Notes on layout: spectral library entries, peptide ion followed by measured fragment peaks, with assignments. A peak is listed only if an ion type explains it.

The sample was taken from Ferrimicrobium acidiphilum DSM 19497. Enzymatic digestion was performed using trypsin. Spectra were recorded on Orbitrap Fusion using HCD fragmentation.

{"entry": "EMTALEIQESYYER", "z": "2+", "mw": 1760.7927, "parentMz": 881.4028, "mz": [233.097, 261.091, 344.128, 415.163, 415.222, 467.229, 528.249, 546.257, 657.289, 675.306, 717.323, 770.378, 846.363, 974.424, 1087.511, 1216.552, 1329.635, 1400.667, 1501.710], "intensity": [9, 9, 15, 22, 11, 9, 15, 13, 14, 11, 31, 10, 35, 86, 71, 100, 49, 24, 20], "annotation": ["a2", "b2", "b3-H2O", "b4-H2O", "int(TALE)", "y3", "b5-H2O", "b5", "b6-H2O", "b6", "y5", "b7-H2O", "y6", "y7", "y8", "y9", "y10", "y11", "y12"]}
Posterior probability: 0.99